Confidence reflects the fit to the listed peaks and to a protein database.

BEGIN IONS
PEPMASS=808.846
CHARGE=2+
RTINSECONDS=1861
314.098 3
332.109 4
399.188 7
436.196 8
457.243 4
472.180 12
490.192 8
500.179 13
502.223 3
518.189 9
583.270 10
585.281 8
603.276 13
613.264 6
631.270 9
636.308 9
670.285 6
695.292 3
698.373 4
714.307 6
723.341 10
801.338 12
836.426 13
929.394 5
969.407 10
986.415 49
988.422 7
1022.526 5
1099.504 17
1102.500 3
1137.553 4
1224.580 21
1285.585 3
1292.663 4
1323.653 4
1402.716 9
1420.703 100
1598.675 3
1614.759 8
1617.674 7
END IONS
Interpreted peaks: 436.20 (y3 +TC(+57.02)R) | 583.27 (y4 +F) | 714.31 (y5 +M) | 801.34 (y6 +S) | 929.39 (y7 +Q) | 986.42 (y8 +G) | 1099.50 (y9 +L) | 1285.59 (y10 +W) | 332.11 (b3 +ESD) | 518.19 (b4 +W) | 631.27 (b5 +L) | 314.10 (b3-H2O) | 500.18 (b4-H2O) | 613.26 (b5-H2O) | 670.29 (b6-H2O) | 490.19 (a4) | 603.28 (a5)
Peptide matches:
- ESDWLGQSMFTC(+57.02)R (0.99)
Modified residues: carbamidomethylation on C12 | Monoisotopic mass: 1615.6759 Da | Protein match: Immunoglobulin heavy constant mu (IGHM, P01871) | Protein positions: 186-198 | Taxon: Homo sapiens | Order not shown by the fragments: E1-D3, T11-R13

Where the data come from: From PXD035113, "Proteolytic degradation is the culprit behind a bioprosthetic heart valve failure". Derived from Homo sapiens. Digestion: trypsin. Instrument for these spectra: maXis.